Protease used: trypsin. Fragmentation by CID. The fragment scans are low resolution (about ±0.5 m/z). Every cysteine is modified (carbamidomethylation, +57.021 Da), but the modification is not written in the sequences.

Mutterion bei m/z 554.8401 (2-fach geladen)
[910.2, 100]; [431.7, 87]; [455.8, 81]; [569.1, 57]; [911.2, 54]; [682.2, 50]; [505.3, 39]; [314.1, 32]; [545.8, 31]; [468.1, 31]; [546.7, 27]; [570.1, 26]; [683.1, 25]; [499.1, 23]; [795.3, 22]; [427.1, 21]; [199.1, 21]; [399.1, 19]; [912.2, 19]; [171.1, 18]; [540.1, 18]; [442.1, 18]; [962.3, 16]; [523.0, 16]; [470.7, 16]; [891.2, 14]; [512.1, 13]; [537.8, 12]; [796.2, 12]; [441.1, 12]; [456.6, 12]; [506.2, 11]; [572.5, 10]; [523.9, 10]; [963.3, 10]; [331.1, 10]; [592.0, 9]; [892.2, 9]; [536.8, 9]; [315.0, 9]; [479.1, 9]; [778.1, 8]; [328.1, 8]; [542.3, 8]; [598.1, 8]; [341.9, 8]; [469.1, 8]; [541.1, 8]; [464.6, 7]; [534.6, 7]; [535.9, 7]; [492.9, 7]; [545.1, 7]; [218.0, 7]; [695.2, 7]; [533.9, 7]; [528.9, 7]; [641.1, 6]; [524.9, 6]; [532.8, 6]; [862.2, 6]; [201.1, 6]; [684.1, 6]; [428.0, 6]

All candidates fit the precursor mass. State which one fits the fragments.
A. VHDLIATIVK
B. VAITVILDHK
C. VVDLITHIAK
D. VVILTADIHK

Select C (VVDLITHIAK).

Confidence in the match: high, 99%
Assignments:
y8 910.2
y8^2 455.8
y5 569.1
y8 iso1 911.2
y6 682.2
y9^2 505.3
b3 314.1
parent-18^2 545.8
y4 468.1
y5 iso1 570.1
y6 iso1 683.1
y7 795.3
b4 427.1
b2 199.1
a4 399.1
a2 171.1
b5 540.1
b9 962.3
b8 891.2
y7 iso1 796.2
b9 iso1 963.3
y3 331.1
b8 iso1 892.2
b7 778.1
y4 iso1 469.1
b5 iso1 541.1
y2 218.0
b6 641.1
y2-17 201.1
b4 iso1 428.0